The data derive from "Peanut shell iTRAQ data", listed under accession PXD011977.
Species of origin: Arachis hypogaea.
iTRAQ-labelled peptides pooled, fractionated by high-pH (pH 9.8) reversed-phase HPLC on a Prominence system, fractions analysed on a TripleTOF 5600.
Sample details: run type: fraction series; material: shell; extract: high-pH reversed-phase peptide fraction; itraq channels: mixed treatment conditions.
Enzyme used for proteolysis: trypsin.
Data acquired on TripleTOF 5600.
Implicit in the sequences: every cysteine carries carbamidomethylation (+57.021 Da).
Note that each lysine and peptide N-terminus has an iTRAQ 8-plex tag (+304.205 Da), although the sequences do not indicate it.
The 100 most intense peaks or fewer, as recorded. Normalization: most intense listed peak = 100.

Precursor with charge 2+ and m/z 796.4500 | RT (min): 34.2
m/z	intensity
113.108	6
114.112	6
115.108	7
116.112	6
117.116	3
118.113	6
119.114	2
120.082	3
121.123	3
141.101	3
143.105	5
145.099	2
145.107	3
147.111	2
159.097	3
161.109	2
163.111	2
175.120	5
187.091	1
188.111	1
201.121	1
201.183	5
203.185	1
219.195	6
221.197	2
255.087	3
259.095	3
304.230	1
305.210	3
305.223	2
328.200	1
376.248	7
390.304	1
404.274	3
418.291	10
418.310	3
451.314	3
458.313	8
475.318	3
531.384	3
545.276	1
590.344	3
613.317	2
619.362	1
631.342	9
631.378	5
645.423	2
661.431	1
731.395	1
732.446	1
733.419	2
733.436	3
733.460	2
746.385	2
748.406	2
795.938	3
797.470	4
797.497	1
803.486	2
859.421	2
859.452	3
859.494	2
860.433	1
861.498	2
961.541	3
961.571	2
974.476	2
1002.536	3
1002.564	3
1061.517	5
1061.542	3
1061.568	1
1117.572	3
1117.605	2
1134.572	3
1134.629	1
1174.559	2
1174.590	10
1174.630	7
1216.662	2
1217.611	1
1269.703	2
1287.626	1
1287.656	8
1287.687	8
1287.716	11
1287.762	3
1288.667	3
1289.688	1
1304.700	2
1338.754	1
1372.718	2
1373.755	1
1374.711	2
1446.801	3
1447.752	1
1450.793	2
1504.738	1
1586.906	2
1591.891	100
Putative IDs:
- AVDSALASDLGLR	strong
- ILSDIDSQAGLR	very weak
Calculated monoisotopic mass: 1590.8884 Da; Error: -1.8 ppm; Intensity explained: 45%; Bonds covered: 8 of 12; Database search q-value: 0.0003; Residues whose order the peaks leave open: S4-A5, A7-D9, L10-G11
Assignments, taking the likeliest candidate: 175.120 (y1), 458.313 (y4), 731.395 (y7), 1002.564 (y10), 1117.572 (y11), 1216.662 (y12), 376.248 (b1), 475.318 (b2), 590.344 (b3), 748.406 (b5), 861.498 (b6), 1134.572 (b9), 1304.700 (b11), 328.200 (y3-NH3), 1591.891 (parent), 113.108 (reporter ion), 114.112 (reporter ion), 115.108 (reporter ion), 116.112 (reporter ion), 117.116 (reporter ion), 118.113 (reporter ion), 119.114 (reporter ion), 121.123 (reporter ion)